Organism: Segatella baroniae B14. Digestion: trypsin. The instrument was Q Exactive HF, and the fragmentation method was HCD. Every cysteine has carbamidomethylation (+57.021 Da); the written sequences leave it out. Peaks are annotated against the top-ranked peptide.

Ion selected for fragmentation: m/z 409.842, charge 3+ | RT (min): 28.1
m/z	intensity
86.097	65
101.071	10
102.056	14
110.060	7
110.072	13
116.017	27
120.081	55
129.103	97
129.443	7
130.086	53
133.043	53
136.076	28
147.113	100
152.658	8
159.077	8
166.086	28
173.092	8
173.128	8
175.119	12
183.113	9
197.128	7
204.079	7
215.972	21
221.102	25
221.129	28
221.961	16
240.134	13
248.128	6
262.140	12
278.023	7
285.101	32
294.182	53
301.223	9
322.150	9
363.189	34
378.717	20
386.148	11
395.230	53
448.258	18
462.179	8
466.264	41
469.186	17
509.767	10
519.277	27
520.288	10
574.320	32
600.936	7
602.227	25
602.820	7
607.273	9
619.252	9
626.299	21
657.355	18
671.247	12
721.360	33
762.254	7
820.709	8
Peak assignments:
147.113 y1
294.182 y2
395.230 y3
466.264 y4
626.299 y5
285.101 b2
386.148 b3
602.227 b5
762.254 b6
129.103 y1-H2O
130.086 y1-NH3
448.258 y4-H2O
221.102 b2-CH4SO
322.150 b3-CH4SO
469.186 b4-H2O
110.072 Imm-H
120.081 Imm-F
133.043 Imm-C(cam)
Top hit: M(+15.99)HTTDCATFK
Reliability: 0.99
PTMs: oxidation on M1; Elemental formula: C50H78N14O18S2; Share of listed intensity explained: 53%; Bonds covered: 7 of 9; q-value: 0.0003; Protein: Putative L-asparaginase (PBR_1713, D8DV97); Protein positions: 186-195; Neutral mass: 1226.504 Da